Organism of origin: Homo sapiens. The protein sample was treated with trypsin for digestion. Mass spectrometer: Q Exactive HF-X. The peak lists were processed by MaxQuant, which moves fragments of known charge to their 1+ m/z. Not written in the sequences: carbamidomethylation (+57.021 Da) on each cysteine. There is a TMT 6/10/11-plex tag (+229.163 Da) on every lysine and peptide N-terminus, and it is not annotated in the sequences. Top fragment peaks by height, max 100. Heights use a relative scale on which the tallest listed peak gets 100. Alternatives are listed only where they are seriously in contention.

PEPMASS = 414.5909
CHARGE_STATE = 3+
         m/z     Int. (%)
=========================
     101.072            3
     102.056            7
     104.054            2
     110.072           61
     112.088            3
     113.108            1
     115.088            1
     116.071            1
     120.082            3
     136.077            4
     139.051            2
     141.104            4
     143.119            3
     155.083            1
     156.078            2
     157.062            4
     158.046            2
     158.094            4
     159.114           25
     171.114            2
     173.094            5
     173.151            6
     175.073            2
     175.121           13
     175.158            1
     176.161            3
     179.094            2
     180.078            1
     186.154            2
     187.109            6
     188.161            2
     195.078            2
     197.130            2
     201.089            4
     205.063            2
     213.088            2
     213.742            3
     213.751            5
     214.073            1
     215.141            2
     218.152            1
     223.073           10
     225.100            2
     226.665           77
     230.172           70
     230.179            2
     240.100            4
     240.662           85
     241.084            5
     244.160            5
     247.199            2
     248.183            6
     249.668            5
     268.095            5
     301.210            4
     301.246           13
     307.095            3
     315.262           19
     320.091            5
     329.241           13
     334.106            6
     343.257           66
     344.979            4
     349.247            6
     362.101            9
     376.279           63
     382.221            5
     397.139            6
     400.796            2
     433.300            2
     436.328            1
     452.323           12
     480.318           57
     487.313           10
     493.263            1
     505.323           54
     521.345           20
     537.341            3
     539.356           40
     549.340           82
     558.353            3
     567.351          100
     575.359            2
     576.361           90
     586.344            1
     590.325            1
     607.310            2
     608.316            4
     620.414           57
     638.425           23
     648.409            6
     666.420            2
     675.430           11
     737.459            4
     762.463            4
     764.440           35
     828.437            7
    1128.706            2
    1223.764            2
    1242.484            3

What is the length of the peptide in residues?
Peptide length = 7 residues.

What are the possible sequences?
LHSVAEK
Assignment confidence: 0.98
Other candidates: none

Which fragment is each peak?
y1 (376.279); y2 (505.323); y3 (576.361); y4 (675.430); y5 (762.463); b1 (343.257); b2 (480.318); b2^2 (240.662); b3 (567.351); b4 (666.420); b5 (737.459); y2-18 (487.313); y2-18^2 (244.160); y3-18 (558.353); b3-18 (549.340); b4-18 (648.409); a1 (315.262); a2 (452.323); a3 (539.356); a4 (638.425); int VA-28 (143.119); int SV-28 (159.114); int VA (171.114); int AE-28 (173.094); int SV (187.109); int AE (201.089); int HS (225.100); Imm-E (102.056); Imm-H (110.072); cleaved tag (230.172)

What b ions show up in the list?
b1, b2, b3, b4 and b5.